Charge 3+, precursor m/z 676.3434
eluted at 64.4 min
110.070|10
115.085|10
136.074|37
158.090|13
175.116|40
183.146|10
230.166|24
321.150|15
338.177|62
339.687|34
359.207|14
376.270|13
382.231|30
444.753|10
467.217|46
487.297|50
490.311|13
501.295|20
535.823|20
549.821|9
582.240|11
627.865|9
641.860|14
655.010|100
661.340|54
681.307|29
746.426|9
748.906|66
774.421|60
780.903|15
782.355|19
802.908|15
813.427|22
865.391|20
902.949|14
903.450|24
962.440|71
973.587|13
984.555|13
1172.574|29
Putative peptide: [TMT6plex]-EYRIPLPM[Oxidation]TVDEYR
Est. probability: 99%
Modified residues: a TMT 6/10/11-plex tag on the N-terminus and oxidation on M8 | Monoisotopic mass: 2026.0397 Da | Share of listed intensity explained: 68% | Cleavages seen: 11 of 13 | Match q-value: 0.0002 | From protein: Membrane-associated phosphatidylinositol transfer protein 2 (Pitpnm2, Q6ZPQ6) | Protein positions: 5-18 | Measured neutral mass: 2026.008 Da | Order not fixed by the main ion series: Y2-R3, I4-P5
What each peak is: 655.01 [precursor-CH4SO 3+] | 962.44 [y(8)-CH4SO] | 338.18 [y(2)] | 774.42 [b(4)-NH3] | 661.34 [b(3)-NH3] | 467.22 [y(3)] | 175.12 [y(1)] | 136.07 [Y immonium] | 339.69 [b(3) 2+] | 681.31 [y(5)] | 1172.57 [y(10)-CH4SO] | 230.17 [cleaved tag] | 501.30 [b(6) 2+] | 865.39 [y(7)-CH4SO] | 782.36 [y(6)] | 780.90 [b(11) 2+] | 321.15 [y(2)-NH3] | 359.21 [b(1)] | 984.56 [b(6)-NH3] | 158.09 [y(1)-NH3] | 582.24 [y(4)] | 444.75 [b(5) 2+] | 549.82 [b(7) 2+]

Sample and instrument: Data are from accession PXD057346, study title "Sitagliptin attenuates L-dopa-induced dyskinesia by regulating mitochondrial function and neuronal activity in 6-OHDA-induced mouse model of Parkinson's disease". The sample was sourced from Mus musculus. Experimental condition: run type: fraction series; material: striatum; mixed conditions: vehicle + L-dopa and sitagliptin + L-dopa; fraction: fraction 03. Digestion enzyme: trypsin. Precursors were fragmented using HCD; instrument: Orbitrap Exploris 240.